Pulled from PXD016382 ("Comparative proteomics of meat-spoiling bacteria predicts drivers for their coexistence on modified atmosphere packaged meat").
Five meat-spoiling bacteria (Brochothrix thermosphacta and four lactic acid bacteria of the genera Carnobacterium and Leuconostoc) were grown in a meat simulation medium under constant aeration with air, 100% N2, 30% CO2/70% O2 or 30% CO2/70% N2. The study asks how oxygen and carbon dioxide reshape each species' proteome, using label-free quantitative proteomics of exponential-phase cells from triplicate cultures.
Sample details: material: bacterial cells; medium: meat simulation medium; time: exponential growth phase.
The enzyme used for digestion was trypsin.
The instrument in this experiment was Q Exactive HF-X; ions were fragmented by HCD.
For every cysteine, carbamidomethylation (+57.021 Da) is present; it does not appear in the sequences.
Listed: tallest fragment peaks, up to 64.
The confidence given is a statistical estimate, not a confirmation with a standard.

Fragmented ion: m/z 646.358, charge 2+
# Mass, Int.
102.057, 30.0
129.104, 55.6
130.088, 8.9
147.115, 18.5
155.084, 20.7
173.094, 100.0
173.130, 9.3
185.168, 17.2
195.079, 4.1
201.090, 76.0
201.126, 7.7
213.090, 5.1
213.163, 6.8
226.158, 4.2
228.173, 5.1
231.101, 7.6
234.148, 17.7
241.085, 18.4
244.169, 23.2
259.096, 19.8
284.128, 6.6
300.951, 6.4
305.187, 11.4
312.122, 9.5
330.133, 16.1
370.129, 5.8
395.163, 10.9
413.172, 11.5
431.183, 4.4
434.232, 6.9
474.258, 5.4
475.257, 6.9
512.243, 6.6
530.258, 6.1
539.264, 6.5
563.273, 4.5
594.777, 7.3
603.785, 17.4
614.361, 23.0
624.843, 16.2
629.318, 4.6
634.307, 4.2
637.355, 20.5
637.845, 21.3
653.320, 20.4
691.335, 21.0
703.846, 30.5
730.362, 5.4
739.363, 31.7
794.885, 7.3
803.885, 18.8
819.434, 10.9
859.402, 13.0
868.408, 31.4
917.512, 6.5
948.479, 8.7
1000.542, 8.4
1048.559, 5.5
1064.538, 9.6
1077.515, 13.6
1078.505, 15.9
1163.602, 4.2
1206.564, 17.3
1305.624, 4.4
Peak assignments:
- y1, 147.12
- y2, 244.17
- y5, 475.26
- y9, 917.51
- y10, 1064.54
- y11, 1163.60
- b2, 228.17
- b10, 1048.56
- y1-H2O, 129.10
- y1-NH3, 130.09
- y2-H2O, 226.16
- y10-CH4SO, 1000.54
- precursor-CH4SO(2+), 614.36
- precursor-H2O(2+), 637.36
- precursor-NH3(2+), 637.85
- E immonium, 102.06
Top candidate: KVM(+15.99)TELVSGSPK
Chance of being right: 0.90
PTMs: oxidation on M3; Intensity explained: 26%; Bond coverage: 6 of 11; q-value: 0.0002; Protein: Universal stress protein (RAK27_15665, A0AAW9JWV2); Protein positions: 87-98
Probably mixed in: AEEEATVEEEKGAEEASK [z=3] - b2 201.09, y2 234.15, y3 305.19, b3 330.13, y4 434.23, y5 563.27, y7 691.34, y8 819.43, y9 948.48, y10 1077.52, y11 1206.56